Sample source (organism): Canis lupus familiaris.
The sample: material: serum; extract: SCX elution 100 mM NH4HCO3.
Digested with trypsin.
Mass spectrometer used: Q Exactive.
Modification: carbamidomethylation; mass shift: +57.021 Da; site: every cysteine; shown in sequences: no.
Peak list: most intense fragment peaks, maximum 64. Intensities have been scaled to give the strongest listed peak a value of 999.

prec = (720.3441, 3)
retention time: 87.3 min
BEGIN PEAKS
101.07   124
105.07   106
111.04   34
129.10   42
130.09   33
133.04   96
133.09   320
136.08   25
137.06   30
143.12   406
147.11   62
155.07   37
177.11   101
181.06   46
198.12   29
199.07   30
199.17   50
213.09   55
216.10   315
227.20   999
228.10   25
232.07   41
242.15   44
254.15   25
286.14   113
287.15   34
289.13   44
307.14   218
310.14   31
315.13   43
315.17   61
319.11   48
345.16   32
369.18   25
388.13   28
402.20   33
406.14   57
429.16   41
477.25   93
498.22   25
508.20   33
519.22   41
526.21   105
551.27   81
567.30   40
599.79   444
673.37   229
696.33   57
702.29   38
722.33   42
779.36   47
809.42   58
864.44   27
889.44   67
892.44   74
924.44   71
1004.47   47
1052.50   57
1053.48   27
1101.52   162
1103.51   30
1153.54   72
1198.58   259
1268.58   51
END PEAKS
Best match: SQVSSCALQPPDSEPVGICK, 99%
Mods: only the fixed ones
Molecular formula: C89H147N25O33S2
Precursor mass error: +3.2 ppm
Protein: Fetuin B (FETUB, A0A8C0NZ33)
Observed mass: 2158.010 Da
Assignments: y1 at 147.11, y2 at 307.14, y4 at 477.25, y6 at 673.37, y8 at 889.44, y9 at 1004.47, y10 at 1101.52, y10^2 at 551.27, y11 at 1198.58, y11^2 at 599.79, b2 at 216.10, b3 at 315.17, b4 at 402.20, y1-H2O at 129.10, y1-NH3 at 130.09, y2-H2O at 289.13, b2-NH3 at 199.07, b7-H2O at 702.29, int(PVG) at 254.15, int(PPD) at 310.14, int(SCA) at 319.11, int(SSCA) at 406.14, int(PDSE) at 429.16, int(PPDSE) at 526.21, Imm-Q at 101.07, Imm-C(cam) at 133.04